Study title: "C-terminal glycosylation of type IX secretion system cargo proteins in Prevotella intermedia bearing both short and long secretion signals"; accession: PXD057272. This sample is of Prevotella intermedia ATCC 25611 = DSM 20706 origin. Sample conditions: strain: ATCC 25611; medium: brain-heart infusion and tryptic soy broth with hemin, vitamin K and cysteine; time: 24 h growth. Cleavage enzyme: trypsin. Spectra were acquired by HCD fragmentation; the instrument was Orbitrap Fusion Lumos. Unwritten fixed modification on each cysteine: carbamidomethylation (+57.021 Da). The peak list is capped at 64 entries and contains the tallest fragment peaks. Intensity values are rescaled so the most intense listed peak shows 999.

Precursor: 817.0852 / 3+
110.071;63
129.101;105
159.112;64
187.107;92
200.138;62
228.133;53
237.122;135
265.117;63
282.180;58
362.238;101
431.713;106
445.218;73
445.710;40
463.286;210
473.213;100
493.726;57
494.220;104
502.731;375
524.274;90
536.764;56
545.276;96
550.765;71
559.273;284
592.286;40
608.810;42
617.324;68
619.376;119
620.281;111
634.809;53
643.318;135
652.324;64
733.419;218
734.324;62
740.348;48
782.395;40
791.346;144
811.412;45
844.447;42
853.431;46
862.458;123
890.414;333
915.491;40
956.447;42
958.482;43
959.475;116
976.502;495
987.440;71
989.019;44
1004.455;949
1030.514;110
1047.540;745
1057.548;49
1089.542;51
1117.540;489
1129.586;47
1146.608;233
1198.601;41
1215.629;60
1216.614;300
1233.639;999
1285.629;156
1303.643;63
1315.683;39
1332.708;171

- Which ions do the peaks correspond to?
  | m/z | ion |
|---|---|
| 362.238 | y3 +SKK |
| 463.286 | y4 +T |
| 619.376 | y6 +GV |
| 733.419 | y7 +N |
| 862.458 | y8 +E |
| 976.502 | y9 +N |
| 1047.540 | y10 +A |
| 524.274 | y10²⁺ |
| 1146.608 | y11 +V |
| 1233.639 | y12 +S |
| 617.324 | y12²⁺ |
| 1332.708 | y13 +V |
| 915.491 | y18²⁺ |
| 989.019 | y19²⁺ +F |
| 1057.548 | y20²⁺ +H |
| 265.117 | b2 +TY |
| 473.213 | b4 +AH |
| 620.281 | b5 +F |
| 734.324 | b6 +N |
| 791.346 | b7 +G |
| 890.414 | b8 +V |
| 445.710 | b8²⁺ |
| 1004.455 | b9 +N |
| 502.731 | b9²⁺ |
| 1117.540 | b10 +L |
| 559.273 | b10²⁺ |
| 1216.614 | b11 +V |
| 608.810 | b11²⁺ |
| 1303.643 | b12 +S |
| 652.324 | b12²⁺ |
| 129.101 | y1-H2O |
| 844.447 | y8-H2O |
| 959.475 | y9-NH3 |
| 1030.514 | y10-NH3 |
| 1129.586 | y11-NH3 |
| 1215.629 | y12-H2O |
| 1315.683 | y13-NH3 |
| 493.726 | b9-H2O²⁺ |
| 494.220 | b9-NH3²⁺ |
| 550.765 | b10-NH3²⁺ |
| 1198.601 | b11-H2O |
| 1285.629 | b12-H2O |
| 643.318 | b12-H2O²⁺ |
| 237.122 | a2 |
| 445.218 | a4 |
| 592.286 | a5 |
| 1089.542 | a10 |
| 811.412 | precursor-NH3³⁺ |
| 159.112 | int. VS-CO |
| 187.107 | int. VS |
| 200.138 | int. NL-CO |
| 228.133 | int. NL |
| 110.071 | Imm-H |

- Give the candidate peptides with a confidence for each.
  TYAHFNGVNLVSVANENGVTSKK
Estimated probability: 99%